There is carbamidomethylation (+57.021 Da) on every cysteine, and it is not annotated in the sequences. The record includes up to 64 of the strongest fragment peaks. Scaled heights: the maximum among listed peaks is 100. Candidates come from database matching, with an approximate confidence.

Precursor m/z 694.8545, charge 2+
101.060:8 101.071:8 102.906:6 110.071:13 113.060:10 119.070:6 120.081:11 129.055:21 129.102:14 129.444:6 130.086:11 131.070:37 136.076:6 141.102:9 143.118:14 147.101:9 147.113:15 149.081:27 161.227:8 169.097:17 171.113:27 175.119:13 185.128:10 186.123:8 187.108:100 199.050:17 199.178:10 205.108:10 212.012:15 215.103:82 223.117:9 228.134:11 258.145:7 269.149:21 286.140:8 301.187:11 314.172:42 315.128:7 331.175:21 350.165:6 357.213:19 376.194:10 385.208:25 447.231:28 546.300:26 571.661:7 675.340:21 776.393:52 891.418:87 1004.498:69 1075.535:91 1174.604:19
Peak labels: 175.119 -> y1 +R, 376.194 -> y3 +SN, 447.231 -> y4 +A, 546.300 -> y5 +V, 675.340 -> y6 +E, 776.393 -> y7 +T, 891.418 -> y8 +D, 1004.498 -> y9 +L, 1075.535 -> y10 +A, 1174.604 -> y11 +V, 215.103 -> b2 +N(deam)V, 314.172 -> b3 +V, 385.208 -> b4 +A, 187.108 -> a2, 357.213 -> a4, 143.118 -> int(VA-CO), 171.113 -> int(VA), 185.128 -> int(AL), 258.145 -> int(VAS)
First choice: N(deam)VVALDTEVASNR
Probability correct: 0.95
Not ruled out: none
Mods: deamidation on N1
Chemical formula: C57H97N17O23
Mass error: +0.1 ppm
Cleavages seen: 10 of 12
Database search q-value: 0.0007
Organism: Homo sapiens
Order taken from the database: N1-V2, S11-N12

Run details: Source species: Homo sapiens. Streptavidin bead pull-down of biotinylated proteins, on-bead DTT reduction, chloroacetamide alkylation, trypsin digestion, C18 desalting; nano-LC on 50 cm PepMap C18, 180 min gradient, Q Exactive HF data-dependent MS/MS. The sample: material: cultured cells incubated with human plasma; treatment: human plasma and biotin (TurboID proximity labeling); extract: streptavidin pull-down of biotinylated proteins. The proteins were cleaved with trypsin. Fragmentation technique: HCD.